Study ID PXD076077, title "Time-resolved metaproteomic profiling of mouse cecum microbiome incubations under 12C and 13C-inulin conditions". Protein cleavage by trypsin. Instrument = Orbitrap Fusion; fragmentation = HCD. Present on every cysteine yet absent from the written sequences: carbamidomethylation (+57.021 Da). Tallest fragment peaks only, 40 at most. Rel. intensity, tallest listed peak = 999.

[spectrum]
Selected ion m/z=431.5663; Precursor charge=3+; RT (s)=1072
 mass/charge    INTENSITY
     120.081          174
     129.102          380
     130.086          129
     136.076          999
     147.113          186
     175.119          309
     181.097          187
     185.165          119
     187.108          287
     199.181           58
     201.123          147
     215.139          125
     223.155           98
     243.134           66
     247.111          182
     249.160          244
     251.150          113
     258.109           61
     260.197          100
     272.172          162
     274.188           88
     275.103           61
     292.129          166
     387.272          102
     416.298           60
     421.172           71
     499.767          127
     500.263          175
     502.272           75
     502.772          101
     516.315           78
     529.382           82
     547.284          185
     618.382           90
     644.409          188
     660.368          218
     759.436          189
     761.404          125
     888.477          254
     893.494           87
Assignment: IYQEVLDKER (high)
Modified residues: none
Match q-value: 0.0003
Measured neutral mass: 1291.677 Da
Order taken from the database: I1-Q3, D7-E9
Assigned peaks:
136.076	imm. Y
175.119	y1
249.160	a2
258.109	int. QE
292.129	int. YQ
421.172	int. YQE
499.767	y8-18(2+)
500.263	y8-17(2+)
547.284	y4
660.368	y5
759.436	y6
888.477	y7